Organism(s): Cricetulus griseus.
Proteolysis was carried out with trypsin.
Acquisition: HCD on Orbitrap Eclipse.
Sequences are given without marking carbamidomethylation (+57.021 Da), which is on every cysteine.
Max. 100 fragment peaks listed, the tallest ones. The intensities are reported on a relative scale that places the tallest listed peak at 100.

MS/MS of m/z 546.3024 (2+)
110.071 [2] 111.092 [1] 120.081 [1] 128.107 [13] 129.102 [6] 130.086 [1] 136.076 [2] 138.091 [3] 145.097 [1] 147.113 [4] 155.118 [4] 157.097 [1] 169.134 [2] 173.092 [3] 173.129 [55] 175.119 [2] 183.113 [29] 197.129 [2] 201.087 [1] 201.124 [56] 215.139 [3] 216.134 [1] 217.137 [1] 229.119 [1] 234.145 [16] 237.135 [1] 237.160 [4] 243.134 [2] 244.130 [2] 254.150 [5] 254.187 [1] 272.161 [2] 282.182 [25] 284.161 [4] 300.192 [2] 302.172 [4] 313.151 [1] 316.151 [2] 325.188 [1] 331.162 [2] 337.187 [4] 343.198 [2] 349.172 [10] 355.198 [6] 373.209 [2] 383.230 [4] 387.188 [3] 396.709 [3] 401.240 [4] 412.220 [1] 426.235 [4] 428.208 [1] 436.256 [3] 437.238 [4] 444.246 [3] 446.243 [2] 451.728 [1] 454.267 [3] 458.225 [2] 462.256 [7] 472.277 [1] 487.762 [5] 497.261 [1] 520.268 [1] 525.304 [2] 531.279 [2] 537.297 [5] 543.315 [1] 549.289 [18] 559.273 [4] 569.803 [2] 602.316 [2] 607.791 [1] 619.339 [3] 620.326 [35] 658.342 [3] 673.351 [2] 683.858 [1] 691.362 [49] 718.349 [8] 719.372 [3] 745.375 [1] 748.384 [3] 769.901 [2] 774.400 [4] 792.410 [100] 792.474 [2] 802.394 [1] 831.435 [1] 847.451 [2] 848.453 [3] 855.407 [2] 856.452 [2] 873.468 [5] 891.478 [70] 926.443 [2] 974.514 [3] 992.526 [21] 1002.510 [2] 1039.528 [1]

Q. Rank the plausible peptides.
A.
1. VTVTAASLDSK (0.99)

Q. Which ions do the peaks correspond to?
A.
129.102	y1-H2O+
130.086	y1-NH3+
145.097	internal-TA-CO
147.113	y1+
173.092	internal-TA
173.129	a2+
183.113	b2-H2O+
201.124	b2+
216.134	y2-H2O+
229.119	internal-LD
234.145	y2+
244.130	internal-TAA
254.150	internal-VTA-H2O
272.161	internal-VTA
282.182	b3-H2O+
284.161	internal-TVT-H2O
300.192	b3+
302.172	internal-TVT
316.151	internal-SLD
331.162	y3-H2O+
343.198	internal-VTAA
349.172	y3+
373.209	internal-TVTA
383.230	b4-H2O+
387.188	internal-ASLD
396.709	y8++
401.240	b4+
437.238	y9-H2O++
444.246	y4-H2O+
446.243	y9++
454.267	b5-H2O+
462.256	y4+
472.277	b5+
487.762	y10-H2O++
525.304	b6-H2O+
531.279	y5-H2O+
537.297	precursor-H2O++
543.315	b6+
549.289	y5+
602.316	y6-H2O+
620.326	y6+
673.351	y7-H2O+
691.362	y7+
774.400	y8-H2O+
792.410	y8+
873.468	y9-H2O+
891.478	y9+
974.514	y10-H2O+
992.526	y10+

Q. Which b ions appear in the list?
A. b2, b3, b4, b5 and b6.